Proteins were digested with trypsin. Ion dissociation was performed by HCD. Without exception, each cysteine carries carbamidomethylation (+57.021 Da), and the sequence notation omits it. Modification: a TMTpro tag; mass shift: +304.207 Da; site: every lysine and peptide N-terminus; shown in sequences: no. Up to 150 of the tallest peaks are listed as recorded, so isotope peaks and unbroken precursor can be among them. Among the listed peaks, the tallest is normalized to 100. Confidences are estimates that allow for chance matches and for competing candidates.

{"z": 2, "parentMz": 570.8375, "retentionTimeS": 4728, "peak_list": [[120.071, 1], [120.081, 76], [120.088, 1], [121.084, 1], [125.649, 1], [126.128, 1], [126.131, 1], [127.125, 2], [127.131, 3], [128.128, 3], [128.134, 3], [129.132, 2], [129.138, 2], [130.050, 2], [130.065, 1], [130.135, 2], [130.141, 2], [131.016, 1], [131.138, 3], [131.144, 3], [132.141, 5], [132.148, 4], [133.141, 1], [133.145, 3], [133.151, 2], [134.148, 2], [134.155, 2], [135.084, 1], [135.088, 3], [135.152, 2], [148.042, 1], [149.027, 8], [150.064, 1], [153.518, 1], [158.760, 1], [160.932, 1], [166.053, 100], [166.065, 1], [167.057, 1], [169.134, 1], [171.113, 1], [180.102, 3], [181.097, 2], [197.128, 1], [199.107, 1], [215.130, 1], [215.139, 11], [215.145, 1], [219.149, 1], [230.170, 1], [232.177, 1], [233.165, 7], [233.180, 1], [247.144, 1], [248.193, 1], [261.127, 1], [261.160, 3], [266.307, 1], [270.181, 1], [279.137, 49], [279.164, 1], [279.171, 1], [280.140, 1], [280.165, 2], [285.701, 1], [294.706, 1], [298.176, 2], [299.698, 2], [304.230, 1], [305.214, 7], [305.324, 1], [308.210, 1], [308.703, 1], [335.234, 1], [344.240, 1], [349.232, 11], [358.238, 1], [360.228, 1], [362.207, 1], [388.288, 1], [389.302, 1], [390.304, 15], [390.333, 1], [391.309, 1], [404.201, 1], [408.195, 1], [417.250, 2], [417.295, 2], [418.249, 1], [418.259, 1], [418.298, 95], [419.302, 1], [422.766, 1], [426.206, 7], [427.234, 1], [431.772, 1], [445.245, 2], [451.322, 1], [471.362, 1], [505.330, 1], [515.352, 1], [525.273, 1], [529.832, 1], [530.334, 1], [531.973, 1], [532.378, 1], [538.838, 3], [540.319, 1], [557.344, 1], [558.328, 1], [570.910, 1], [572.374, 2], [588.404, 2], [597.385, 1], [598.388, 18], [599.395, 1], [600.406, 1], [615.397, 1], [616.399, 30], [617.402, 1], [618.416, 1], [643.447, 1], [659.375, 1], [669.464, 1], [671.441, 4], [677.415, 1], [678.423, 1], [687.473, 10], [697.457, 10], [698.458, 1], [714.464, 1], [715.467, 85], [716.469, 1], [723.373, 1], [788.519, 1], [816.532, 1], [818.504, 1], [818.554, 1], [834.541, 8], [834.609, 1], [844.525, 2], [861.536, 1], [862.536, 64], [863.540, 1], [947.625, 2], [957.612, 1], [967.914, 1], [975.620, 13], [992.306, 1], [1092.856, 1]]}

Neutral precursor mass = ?
By the relation M = (m/z − 1.00728) × 2, M is 1139.660 Da.

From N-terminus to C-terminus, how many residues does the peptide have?
It has 7 residues.

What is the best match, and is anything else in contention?
1. IPTVFLM(ox) (98%)

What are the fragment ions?
120.08: F immonium | 121.08: F immonium isotope | 126.13: reporter | 126.13: reporter | 127.13: reporter | 127.13: reporter | 128.13: reporter | 128.13: reporter | 129.13: reporter | 129.14: reporter | 130.14: reporter | 130.14: reporter | 131.14: reporter | 131.14: reporter | 132.14: reporter | 132.15: reporter | 133.14: reporter | 133.15: reporter | 133.15: reporter | 134.15: reporter | 134.16: reporter | 135.15: reporter | 148.04: y1-H2O | 166.05: y1 | 167.06: y1 isotope | 171.11: int PT-CO | 181.10: int PT-H2O | 199.11: int PT | 215.14: y2-CH4SO | 219.15: int VF-CO | 233.17: int FL-CO | 247.14: int VF | 261.13: y2-H2O | 261.16: int FL | 279.14: y2 | 280.14: y2 isotope | 280.17: int PTV-H2O | 298.18: int PTV | 305.21: tag ion | 360.23: int VFL | 362.21: y3-CH4SO | 390.30: a1 | 391.31: a1 isotope | 408.20: y3-H2O | 418.30: b1 | 419.30: b1 isotope | 426.21: y3 | 445.25: int PTVF | 515.35: b2 | 525.27: y4 | 538.84: precursor-CH4SO^2 | 558.33: int PTVFL | 588.40: a3 | 598.39: b3-H2O | 599.40: b3-H2O isotope | 616.40: b3 | 617.40: b3 isotope | 659.38: y6-CH4SO | 687.47: a4 | 697.46: b4-H2O | 698.46: b4-H2O isotope | 715.47: b4 | 716.47: b4 isotope | 723.37: y6 | 834.54: a5 | 844.53: b5-H2O | 862.54: b5 | 863.54: b5 isotope | 947.63: a6 | 957.61: b6-H2O | 975.62: b6

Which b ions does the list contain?
b1, b2, b3, b4, b5 and b6.

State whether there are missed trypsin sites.
No site was missed.

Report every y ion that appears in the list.
y1, y2, y3, y4 and y6.

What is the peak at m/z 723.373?
Assignment for m/z 723.373: y6, i.e. the last 6 residues (PTVFLM), charge 1+.